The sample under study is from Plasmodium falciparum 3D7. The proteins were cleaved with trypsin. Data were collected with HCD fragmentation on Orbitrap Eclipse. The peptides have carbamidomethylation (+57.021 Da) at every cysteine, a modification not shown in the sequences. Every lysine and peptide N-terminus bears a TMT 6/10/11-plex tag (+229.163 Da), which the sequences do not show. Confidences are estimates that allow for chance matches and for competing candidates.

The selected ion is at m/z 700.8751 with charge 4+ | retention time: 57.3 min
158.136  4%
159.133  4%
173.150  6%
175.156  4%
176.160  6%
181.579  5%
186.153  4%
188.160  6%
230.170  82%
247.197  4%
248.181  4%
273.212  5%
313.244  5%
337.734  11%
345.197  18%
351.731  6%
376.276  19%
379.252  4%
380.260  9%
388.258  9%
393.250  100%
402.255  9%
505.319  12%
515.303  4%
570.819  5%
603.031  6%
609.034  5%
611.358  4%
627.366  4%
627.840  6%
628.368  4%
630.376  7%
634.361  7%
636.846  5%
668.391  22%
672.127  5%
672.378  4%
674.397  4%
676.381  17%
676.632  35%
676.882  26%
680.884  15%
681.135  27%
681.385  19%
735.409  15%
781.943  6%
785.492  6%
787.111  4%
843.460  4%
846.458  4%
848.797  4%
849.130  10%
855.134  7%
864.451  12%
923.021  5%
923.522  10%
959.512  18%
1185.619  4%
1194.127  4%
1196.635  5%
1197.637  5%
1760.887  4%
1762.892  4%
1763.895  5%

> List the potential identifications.
DKT(ph)PEENINKETEEK
Chance of being right: 0.99
Could also be: n/a

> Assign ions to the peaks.
376.28 = y1 | 505.32 = y2 | 634.36 = y3 | 735.41 = y4 | 864.45 = y5 | 611.36 = y6++ | 781.94 = y9++ | 846.46 = y10++ | 959.51 = y12++ | 345.20 = b1 | 351.73 = b2++ | 785.49 = b3-H3PO4 | 393.25 = b3-H3PO4++ | 570.82 = b6-H3PO4++ | 627.84 = b7-H3PO4++ | 676.38 = p-H3PO4++++ | 230.17 = whole tag | 676.63 = p-H3PO4++++ 13C | 676.88 = p-H3PO4++++ 13C2